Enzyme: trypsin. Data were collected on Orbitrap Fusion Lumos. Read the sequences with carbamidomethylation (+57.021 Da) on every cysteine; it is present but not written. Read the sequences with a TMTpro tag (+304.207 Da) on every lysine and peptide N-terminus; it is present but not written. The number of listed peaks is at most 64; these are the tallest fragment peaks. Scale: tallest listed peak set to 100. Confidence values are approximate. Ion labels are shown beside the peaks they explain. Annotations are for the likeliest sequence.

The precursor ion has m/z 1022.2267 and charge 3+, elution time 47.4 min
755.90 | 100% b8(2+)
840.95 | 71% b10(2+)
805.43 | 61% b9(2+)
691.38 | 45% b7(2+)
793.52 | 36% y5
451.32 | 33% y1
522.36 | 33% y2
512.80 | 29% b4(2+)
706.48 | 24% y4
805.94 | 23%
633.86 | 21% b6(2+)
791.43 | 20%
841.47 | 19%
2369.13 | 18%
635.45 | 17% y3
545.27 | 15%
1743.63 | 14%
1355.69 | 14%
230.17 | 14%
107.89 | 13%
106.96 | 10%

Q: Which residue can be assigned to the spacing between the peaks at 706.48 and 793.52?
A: The peaks are 87.04 apart, matching serine (S) with residue mass 87.03.

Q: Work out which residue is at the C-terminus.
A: That is lysine (K).

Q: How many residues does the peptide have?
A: It contains 20 residues.

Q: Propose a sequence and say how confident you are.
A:
  GKDDLEDEVALEEGYSALAK, probability 99%

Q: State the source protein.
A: Proenkephalin-B (Pdyn, O35852), residues 79 to 98.

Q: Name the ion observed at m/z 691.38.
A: m/z 691.38 is b7(2+): the first 7 residues (GKDDLED), charge 2+.

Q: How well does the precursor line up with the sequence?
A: Calculated m/z 1022.2217 implies an error of +4.9 ppm.

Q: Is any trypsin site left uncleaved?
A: Yes: after K2 (1 in all).